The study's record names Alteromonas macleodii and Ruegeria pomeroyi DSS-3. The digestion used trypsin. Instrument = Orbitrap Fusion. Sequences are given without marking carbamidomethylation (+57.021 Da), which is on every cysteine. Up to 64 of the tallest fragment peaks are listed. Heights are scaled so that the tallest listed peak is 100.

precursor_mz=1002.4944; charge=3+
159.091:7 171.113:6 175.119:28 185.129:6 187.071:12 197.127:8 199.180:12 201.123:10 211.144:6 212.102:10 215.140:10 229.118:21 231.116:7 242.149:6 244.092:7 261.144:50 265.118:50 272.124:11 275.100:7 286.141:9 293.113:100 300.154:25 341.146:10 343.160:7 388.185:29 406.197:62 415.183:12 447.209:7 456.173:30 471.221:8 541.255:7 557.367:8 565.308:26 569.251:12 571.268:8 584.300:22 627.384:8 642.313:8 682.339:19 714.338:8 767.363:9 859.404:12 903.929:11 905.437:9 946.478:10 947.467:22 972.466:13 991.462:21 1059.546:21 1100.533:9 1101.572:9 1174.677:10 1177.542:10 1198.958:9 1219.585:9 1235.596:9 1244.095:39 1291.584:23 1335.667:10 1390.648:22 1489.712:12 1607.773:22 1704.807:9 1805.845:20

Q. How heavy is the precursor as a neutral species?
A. Neutral mass = 3 × (m/z − 1.00728) = 3004.461 Da.

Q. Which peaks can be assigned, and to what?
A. 175.119: y1 +R | 565.308: y4 +QYV | 767.363: y6 +SD | 991.462: y8 +SH | 1177.542: y9 +W | 1291.584: y10 +N | 1390.648: y11 +V | 1489.712: y12 +V | 1704.807: y14 +SQ | 1805.845: y15 +T | 1244.095: y21 2+ | 293.113: b2 +EY | 406.197: b3 +L | 1235.596: y21-NH3 2+ | 275.100: b2-H2O | 388.185: b3-H2O | 265.118: a2 | 197.127: int. IT-H2O | 201.123: int. DL-CO | 211.144: int. IP | 212.102: int. PN | 215.140: int. IT | 229.118: int. DL | 244.092: int. NE | 341.146: int. PNE | 456.173: int. PNED | 682.339: int. PNEDLI | 159.091: W immonium

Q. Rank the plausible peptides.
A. {"EYLIPNEDLITSQVVNWSHSDQYVR": "99%"}

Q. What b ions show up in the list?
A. b2 and b3.

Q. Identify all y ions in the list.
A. y1, y4, y6, y8, y9, y10, y11, y12, y14, y15 and y21.

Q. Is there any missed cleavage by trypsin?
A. Zero missed sites.

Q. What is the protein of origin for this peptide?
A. Mechanosensitive ion channel family protein (SPO0218, Q5LX04, Ruegeria pomeroyi), residues 313 to 337.